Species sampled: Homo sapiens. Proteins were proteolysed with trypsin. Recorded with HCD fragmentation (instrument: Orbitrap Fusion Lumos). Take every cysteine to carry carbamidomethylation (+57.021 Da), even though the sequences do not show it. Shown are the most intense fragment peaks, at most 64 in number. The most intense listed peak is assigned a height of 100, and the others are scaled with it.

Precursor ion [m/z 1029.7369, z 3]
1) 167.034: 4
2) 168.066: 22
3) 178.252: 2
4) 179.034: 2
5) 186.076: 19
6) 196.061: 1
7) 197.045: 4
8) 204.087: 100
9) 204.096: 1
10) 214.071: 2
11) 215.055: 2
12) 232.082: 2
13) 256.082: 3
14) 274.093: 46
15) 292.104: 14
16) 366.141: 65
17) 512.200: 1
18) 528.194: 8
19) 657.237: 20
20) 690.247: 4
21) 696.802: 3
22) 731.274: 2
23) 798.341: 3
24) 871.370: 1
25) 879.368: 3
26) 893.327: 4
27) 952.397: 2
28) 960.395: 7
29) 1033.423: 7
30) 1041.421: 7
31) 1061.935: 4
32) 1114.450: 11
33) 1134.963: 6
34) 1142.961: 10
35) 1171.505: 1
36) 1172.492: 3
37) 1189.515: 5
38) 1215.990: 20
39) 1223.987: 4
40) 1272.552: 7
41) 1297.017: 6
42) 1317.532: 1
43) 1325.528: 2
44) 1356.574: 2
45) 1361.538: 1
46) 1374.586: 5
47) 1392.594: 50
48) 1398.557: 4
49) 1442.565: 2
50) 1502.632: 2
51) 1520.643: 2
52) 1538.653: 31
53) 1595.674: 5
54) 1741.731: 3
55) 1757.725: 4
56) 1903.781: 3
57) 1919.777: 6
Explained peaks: no assignments
Top hit: no confident match